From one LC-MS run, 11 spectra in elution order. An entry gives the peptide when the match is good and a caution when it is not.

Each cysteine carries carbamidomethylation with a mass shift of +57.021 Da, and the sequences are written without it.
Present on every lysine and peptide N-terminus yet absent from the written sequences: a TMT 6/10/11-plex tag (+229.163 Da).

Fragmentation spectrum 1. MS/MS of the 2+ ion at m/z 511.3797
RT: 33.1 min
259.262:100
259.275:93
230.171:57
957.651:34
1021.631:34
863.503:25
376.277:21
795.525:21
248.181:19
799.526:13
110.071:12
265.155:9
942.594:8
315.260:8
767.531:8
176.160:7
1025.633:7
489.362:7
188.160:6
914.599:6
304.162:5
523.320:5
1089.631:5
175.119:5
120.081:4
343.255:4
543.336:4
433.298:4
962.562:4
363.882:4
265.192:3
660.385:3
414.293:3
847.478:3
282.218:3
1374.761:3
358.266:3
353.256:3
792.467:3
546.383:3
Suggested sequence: no peptide assigned

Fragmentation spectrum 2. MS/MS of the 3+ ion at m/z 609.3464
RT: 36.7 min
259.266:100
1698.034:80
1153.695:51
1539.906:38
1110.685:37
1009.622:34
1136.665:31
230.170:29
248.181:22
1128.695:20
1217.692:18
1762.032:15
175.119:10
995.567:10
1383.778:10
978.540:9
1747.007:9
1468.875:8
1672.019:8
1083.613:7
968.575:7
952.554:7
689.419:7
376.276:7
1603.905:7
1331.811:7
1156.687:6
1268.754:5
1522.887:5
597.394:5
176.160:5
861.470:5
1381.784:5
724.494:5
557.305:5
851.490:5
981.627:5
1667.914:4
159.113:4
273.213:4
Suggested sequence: HKLGDFM[Oxidation]M[Oxidation]K 0.90
Peak assignments:
259.266:100 [?]
1698.034:80 [?]
1153.695:51 [?]
1539.906:38 [?]
1110.685:37 [?]
1009.622:34 [b(5)]
1136.665:31 [?]
230.170:29 [whole tag]
248.181:22 [?]
1128.695:20 [a(6)]
1217.692:18 [?]
1762.032:15 [?]
175.119:10 [?]
995.567:10 [?]
1383.778:10 [?]
978.540:9 [?]
1747.007:9 [?]
1468.875:8 [?]
1672.019:8 [?]
1083.613:7 [?]
968.575:7 [?]
952.554:7 [?]
689.419:7 [?]
376.276:7 [y(1)]
1603.905:7 [?]
1331.811:7 [?]
1156.687:6 [b(6)]
1268.754:5 [?]
1522.887:5 [?]
597.394:5 [?]
176.160:5 [?]
861.470:5 [?]
1381.784:5 [?]
724.494:5 [b(2)]
557.305:5 [?]
851.490:5 [?]
981.627:5 [a(5)]
1667.914:4 [?]
159.113:4 [?]
273.213:4 [?]

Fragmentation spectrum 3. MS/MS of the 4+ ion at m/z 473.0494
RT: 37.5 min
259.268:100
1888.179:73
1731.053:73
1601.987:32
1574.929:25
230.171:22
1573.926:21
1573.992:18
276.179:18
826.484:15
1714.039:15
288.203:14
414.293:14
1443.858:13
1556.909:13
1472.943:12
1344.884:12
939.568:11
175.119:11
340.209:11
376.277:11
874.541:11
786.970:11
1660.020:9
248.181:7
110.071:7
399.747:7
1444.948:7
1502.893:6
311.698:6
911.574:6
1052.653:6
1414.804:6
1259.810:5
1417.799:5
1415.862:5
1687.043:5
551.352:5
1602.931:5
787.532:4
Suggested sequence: GKTEIKQELR 0.90
Peak assignments:
259.268:100 [?]
1888.179:73 [?]
1731.053:73 [?]
1601.987:32 [b(8)]
1574.929:25 [?]
230.171:22 [whole tag]
1573.926:21 [?]
1573.992:18 [a(8)]
276.179:18 [?]
826.484:15 [?]
1714.039:15 [?]
288.203:14 [y(2)]
414.293:14 [?]
1443.858:13 [?]
1556.909:13 [?]
1472.943:12 [b(7)]
1344.884:12 [b(6)]
939.568:11 [?]
175.119:11 [y(1)]
340.209:11 [?]
376.277:11 [?]
874.541:11 [b(4)]
786.970:11 [?]
1660.020:9 [?]
248.181:7 [?]
110.071:7 [?]
399.747:7 [?]
1444.948:7 [a(7)]
1502.893:6 [?]
311.698:6 [?]
911.574:6 [?]
1052.653:6 [?]
1414.804:6 [?]
1259.810:5 [?]
1417.799:5 [?]
1415.862:5 [?]
1687.043:5 [?]
551.352:5 [?]
1602.931:5 [?]
787.532:4 [?]

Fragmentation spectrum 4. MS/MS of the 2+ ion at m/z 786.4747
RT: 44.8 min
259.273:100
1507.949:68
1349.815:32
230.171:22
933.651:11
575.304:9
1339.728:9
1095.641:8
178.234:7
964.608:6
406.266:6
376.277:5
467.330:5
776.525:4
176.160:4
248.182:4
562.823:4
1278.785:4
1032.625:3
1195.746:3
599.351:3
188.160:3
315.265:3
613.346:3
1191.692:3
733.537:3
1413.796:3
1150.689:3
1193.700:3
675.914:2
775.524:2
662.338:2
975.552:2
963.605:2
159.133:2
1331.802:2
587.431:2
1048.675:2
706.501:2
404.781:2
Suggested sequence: M[Oxidation]FDSLKK 0.90
Peak assignments:
259.273:100 [?]
1507.949:68 [?]
1349.815:32 [?]
230.171:22 [whole tag]
933.651:11 [y(4)]
575.304:9 [b(3)-CH4SO]
1339.728:9 [?]
1095.641:8 [?]
178.234:7 [?]
964.608:6 [?]
406.266:6 [?]
376.277:5 [y(1)]
467.330:5 [y(4)++]
776.525:4 [?]
176.160:4 [?]
248.182:4 [?]
562.823:4 [?]
1278.785:4 [?]
1032.625:3 [?]
1195.746:3 [y(6)]
599.351:3 [?]
188.160:3 [?]
315.265:3 [?]
613.346:3 [?]
1191.692:3 [?]
733.537:3 [y(2)]
1413.796:3 [?]
1150.689:3 [?]
1193.700:3 [?]
675.914:2 [?]
775.524:2 [?]
662.338:2 [b(4)-CH4SO]
975.552:2 [?]
963.605:2 [?]
159.133:2 [?]
1331.802:2 [?]
587.431:2 [?]
1048.675:2 [y(5)]
706.501:2 [?]
404.781:2 [?]

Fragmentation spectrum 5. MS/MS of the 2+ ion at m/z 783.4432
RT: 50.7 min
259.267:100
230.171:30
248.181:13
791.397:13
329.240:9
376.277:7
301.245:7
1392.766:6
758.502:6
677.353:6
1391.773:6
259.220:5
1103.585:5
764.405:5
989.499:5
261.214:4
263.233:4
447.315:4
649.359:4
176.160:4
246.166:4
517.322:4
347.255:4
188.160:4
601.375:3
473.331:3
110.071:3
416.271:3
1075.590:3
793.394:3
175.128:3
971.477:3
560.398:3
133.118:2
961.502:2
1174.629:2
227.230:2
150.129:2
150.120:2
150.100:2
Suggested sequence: no confident match

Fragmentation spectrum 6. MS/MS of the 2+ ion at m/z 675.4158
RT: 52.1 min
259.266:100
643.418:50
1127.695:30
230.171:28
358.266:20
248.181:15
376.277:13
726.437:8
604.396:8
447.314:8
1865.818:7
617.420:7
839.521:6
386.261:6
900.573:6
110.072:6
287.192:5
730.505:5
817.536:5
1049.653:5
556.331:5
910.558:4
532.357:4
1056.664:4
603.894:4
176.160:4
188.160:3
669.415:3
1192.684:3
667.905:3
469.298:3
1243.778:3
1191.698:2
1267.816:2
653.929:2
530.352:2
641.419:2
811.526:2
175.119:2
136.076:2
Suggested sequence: IQTMSLAK 0.40; IFENGIAK 0.15
The evidence is split between these peptides.
Peak assignments (best match):
259.266:100 [?]
643.418:50 [?]
1127.695:30 [?]
230.171:28 [whole tag]
358.266:20 [y(1)-H2O]
248.181:15 [?]
376.277:13 [y(1)]
726.437:8 [?]
604.396:8 [?]
447.314:8 [y(2)]
1865.818:7 [?]
617.420:7 [?]
839.521:6 [?]
386.261:6 [?]
900.573:6 [?]
110.072:6 [?]
287.192:5 [?]
730.505:5 [?]
817.536:5 [?]
1049.653:5 [?]
556.331:5 [?]
910.558:4 [?]
532.357:4 [?]
1056.664:4 [?]
603.894:4 [?]
176.160:4 [?]
188.160:3 [?]
669.415:3 [?]
1192.684:3 [?]
667.905:3 [?]
469.298:3 [?]
1243.778:3 [?]
1191.698:2 [?]
1267.816:2 [?]
653.929:2 [?]
530.352:2 [?]
641.419:2 [?]
811.526:2 [?]
175.119:2 [?]
136.076:2 [?]

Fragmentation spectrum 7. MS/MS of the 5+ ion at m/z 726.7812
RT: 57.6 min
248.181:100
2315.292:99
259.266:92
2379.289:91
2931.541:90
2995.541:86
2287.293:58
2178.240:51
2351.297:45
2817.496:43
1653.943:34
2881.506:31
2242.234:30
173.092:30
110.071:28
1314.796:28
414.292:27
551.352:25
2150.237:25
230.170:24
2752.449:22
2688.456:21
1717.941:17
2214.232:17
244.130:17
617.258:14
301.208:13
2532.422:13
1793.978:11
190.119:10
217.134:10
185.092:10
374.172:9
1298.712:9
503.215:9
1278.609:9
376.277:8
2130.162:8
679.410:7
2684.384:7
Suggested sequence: not identified

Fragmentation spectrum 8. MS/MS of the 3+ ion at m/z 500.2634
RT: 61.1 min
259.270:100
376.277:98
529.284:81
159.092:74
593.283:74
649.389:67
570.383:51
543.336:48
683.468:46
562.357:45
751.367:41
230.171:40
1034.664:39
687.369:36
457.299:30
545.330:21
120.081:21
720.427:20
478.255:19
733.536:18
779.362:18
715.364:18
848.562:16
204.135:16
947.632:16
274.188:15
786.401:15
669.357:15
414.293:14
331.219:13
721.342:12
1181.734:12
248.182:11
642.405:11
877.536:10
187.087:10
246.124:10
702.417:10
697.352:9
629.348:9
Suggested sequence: TM[Oxidation]DWASWK 0.99
Peak assignments:
259.270:100 [?]
376.277:98 [y(1)]
529.284:81 [b(3)-CH4SO]
159.092:74 [imm. W]
593.283:74 [b(3)]
649.389:67 [y(3)]
570.383:51 [?]
543.336:48 [?]
683.468:46 [?]
562.357:45 [y(2)]
751.367:41 [a(4)]
230.171:40 [whole tag]
1034.664:39 [?]
687.369:36 [?]
457.299:30 [?]
545.330:21 [y(2)-NH3]
120.081:21 [?]
720.427:20 [y(4)]
478.255:19 [b(2)]
733.536:18 [?]
779.362:18 [b(4)]
715.364:18 [b(4)-CH4SO]
848.562:16 [?]
204.135:16 [?]
947.632:16 [?]
274.188:15 [?]
786.401:15 [b(5)-CH4SO]
669.357:15 [?]
414.293:14 [?]
331.219:13 [b(1)]
721.342:12 [?]
1181.734:12 [?]
248.182:11 [?]
642.405:11 [?]
877.536:10 [?]
187.087:10 [?]
246.124:10 [?]
702.417:10 [y(4)-H2O]
697.352:9 [?]
629.348:9 [?]

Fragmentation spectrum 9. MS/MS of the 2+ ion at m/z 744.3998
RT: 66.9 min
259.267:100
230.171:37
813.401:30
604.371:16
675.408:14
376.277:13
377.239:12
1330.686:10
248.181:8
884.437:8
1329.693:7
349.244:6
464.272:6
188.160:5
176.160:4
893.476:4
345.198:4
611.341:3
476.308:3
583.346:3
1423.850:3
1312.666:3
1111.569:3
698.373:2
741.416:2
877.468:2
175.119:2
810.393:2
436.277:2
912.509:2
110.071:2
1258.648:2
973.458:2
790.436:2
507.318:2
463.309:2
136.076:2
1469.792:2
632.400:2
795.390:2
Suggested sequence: FSFSDAPMK 0.99
Peak assignments:
259.267:100 [?]
230.171:37 [whole tag]
813.401:30 [b(5)]
604.371:16 [y(3)]
675.408:14 [y(4)]
376.277:13 [y(1)]
377.239:12 [b(1)]
1330.686:10 [?]
248.181:8 [?]
884.437:8 [b(6)]
1329.693:7 [?]
349.244:6 [a(1)]
464.272:6 [b(2)]
188.160:5 [?]
176.160:4 [?]
893.476:4 [?]
345.198:4 [?]
611.341:3 [b(3)]
476.308:3 [?]
583.346:3 [a(3)]
1423.850:3 [?]
1312.666:3 [?]
1111.569:3 [y(8)]
698.373:2 [b(4)]
741.416:2 [?]
877.468:2 [y(6)]
175.119:2 [?]
810.393:2 [?]
436.277:2 [a(2)]
912.509:2 [?]
110.071:2 [?]
1258.648:2 [?]
973.458:2 [?]
790.436:2 [y(5)]
507.318:2 [y(2)]
463.309:2 [?]
136.076:2 [?]
1469.792:2 [?]
632.400:2 [?]
795.390:2 [b(5)-H2O]

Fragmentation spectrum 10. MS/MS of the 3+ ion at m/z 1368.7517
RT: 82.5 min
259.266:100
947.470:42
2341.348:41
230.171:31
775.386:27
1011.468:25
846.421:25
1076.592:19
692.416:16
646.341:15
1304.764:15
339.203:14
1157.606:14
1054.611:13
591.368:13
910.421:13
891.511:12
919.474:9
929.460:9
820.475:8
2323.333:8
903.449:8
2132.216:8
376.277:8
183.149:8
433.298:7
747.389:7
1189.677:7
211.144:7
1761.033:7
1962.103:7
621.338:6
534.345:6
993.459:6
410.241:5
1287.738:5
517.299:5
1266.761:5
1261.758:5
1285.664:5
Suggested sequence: M[Oxidation]GFEEATPIQAQTIPLGLSNKDVIGQAQTGTGK 0.90
Peak assignments:
259.266:100 [?]
947.470:42 [b(7)-CH4SO]
2341.348:41 [?]
230.171:31 [whole tag]
775.386:27 [b(5)-CH4SO]
1011.468:25 [b(7)]
846.421:25 [b(6)-CH4SO]
1076.592:19 [y(9)]
692.416:16 [y(5)]
646.341:15 [b(4)-CH4SO]
1304.764:15 [?]
339.203:14 [PIQ internal]
1157.606:14 [b(9)-CH4SO]
1054.611:13 [?]
591.368:13 [y(4)]
910.421:13 [b(6)]
891.511:12 [y(7)]
919.474:9 [?]
929.460:9 [?]
820.475:8 [y(6)]
2323.333:8 [?]
903.449:8 [?]
2132.216:8 [y(17)]
376.277:8 [y(1)]
183.149:8 [?]
433.298:7 [y(2)]
747.389:7 [?]
1189.677:7 [y(10)]
211.144:7 [?]
1761.033:7 [y(13)]
1962.103:7 [y(15)]
621.338:6 [?]
534.345:6 [y(3)]
993.459:6 [b(7)-H2O]
410.241:5 [PIQA internal]
1287.738:5 [?]
517.299:5 [b(3)-CH4SO]
1266.761:5 [?]
1261.758:5 [?]
1285.664:5 [b(10)-CH4SO]

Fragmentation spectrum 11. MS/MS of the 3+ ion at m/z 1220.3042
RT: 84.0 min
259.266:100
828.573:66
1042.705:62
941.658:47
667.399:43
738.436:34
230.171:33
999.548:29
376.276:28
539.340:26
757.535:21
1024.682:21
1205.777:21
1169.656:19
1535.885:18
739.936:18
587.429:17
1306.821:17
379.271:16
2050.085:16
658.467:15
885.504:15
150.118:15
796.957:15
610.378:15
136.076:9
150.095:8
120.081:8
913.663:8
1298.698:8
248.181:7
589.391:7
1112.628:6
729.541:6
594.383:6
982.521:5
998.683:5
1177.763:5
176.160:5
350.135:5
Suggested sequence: KAVAITYTGDGGASQGDFYEGINFAGAYK 0.99
Peak assignments:
259.266:100 [?]
828.573:66 [b(4)]
1042.705:62 [b(6)]
941.658:47 [b(5)]
667.399:43 [y(4)]
738.436:34 [y(5)]
230.171:33 [whole tag]
999.548:29 [y(7)]
376.276:28 [y(1)]
539.340:26 [y(2)]
757.535:21 [b(3)]
1024.682:21 [?]
1205.777:21 [b(7)]
1169.656:19 [y(9)]
1535.885:18 [b(11)]
739.936:18 [b(10)++]
587.429:17 [b(1)]
1306.821:17 [b(8)]
379.271:16 [b(3)++]
2050.085:16 [?]
658.467:15 [b(2)]
885.504:15 [y(6)]
150.118:15 [?]
796.957:15 [b(12)++]
610.378:15 [y(3)]
136.076:9 [imm. Y]
150.095:8 [?]
120.081:8 [imm. F]
913.663:8 [a(5)]
1298.698:8 [y(10)]
248.181:7 [?]
589.391:7 [?]
1112.628:6 [y(8)]
729.541:6 [a(3)]
594.383:6 [b(7)-H2O++]
982.521:5 [y(7)-NH3]
998.683:5 [?]
1177.763:5 [?]
176.160:5 [?]
350.135:5 [YEG internal]

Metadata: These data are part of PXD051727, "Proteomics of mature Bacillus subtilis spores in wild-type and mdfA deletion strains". Sample: Bacillus subtilis PY79. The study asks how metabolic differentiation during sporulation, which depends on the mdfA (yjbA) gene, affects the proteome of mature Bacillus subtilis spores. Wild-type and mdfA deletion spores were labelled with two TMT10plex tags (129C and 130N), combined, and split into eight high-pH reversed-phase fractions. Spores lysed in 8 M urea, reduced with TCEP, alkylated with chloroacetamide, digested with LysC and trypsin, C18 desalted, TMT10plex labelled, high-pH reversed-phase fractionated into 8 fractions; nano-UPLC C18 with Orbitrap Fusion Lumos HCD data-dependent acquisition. Recorded for this sample: strain: PY79; material: mature spores; extract: high pH reversed-phase peptide fraction; fraction: 6. Digestion was done with trypsin.